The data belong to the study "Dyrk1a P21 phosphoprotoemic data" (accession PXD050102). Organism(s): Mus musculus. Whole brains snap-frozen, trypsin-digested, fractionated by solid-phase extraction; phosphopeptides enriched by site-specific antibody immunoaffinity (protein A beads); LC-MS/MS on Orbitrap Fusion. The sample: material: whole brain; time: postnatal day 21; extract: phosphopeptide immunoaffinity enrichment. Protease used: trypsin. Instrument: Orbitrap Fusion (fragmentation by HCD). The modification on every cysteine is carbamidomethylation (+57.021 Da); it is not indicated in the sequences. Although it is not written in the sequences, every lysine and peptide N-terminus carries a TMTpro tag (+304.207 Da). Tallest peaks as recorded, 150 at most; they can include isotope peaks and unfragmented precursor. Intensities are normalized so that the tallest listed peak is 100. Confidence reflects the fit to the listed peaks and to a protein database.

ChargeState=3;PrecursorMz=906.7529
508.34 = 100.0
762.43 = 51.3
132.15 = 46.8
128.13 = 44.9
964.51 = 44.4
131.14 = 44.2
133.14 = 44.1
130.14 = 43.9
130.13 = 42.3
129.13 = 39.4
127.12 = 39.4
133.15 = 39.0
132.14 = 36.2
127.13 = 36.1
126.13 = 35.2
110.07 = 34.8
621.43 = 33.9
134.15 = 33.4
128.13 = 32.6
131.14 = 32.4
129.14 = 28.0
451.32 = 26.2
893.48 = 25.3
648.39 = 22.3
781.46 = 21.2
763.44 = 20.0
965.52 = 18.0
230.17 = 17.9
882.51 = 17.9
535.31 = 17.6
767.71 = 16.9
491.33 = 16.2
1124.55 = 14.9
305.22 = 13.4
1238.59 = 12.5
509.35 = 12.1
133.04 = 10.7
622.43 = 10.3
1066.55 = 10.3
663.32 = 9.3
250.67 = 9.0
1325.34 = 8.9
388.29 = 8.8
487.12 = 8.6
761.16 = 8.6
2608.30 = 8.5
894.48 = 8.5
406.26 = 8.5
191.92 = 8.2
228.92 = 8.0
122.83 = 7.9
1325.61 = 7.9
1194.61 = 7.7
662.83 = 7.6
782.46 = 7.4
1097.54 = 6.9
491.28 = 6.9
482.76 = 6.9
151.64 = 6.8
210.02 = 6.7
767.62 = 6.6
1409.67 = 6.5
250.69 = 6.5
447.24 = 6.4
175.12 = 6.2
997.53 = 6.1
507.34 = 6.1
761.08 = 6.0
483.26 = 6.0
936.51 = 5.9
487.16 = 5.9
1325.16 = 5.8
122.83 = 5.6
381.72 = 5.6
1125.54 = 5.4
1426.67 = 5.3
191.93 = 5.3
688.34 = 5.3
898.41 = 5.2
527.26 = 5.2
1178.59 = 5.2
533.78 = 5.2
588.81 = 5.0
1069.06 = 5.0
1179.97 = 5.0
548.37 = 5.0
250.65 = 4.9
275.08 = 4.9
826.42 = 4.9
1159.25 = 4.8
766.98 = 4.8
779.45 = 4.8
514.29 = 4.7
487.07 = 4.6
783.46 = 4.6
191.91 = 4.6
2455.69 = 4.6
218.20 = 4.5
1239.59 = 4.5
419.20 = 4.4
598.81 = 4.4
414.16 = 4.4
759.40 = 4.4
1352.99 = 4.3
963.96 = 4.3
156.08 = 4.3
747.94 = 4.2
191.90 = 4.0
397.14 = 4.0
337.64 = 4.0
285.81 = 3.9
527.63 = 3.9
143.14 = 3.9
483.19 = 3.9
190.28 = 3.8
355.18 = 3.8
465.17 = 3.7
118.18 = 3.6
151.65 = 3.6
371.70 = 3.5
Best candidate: TELNMACNSTQS(+79.97)DTCLGK
Assignment confidence: very strong
Elemental formula: C94[13C]14H183N26[15N]4O42PS3
Calculated mass: 2717.2357 Da
Error: +0.4 ppm
Bonds covered: 16 of 17
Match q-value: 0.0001
Neutral mass: 2717.237 Da
Order not shown by the fragments: Q11-S12
Labelled peaks: reporter ion 126.13; reporter ion 127.12; reporter ion 127.13; reporter ion 128.13; reporter ion 128.13; reporter ion 129.13; reporter ion 129.14; reporter ion 130.13; reporter ion 130.14; reporter ion 131.14; reporter ion 131.14; reporter ion 132.14; reporter ion 132.15; immonium C(cam) 133.04; reporter ion 133.14; reporter ion 133.15; reporter ion 134.15; int. CN 275.08; tag ion 305.22; b1 406.26; y1 451.32; y2 508.34; y2 isotope 509.35; y7-H3PO4^2 533.78; b2 535.31; y3 621.43; y3 isotope 622.43; b3 648.39; b4 762.43; b4 isotope 763.44; y4 781.46; y4 isotope 782.46; y4 2nd isotope 783.46; y5 882.51; b5 893.48; b5 isotope 894.48; a6 936.51; b6 964.51; b6 isotope 965.52; y6 997.53; y7-H3PO4 1066.55; b7 1124.55; b7 isotope 1125.54; y8-H3PO4 1194.61; b8 1238.59; b8 isotope 1239.59; b9 1325.61; b10 1426.67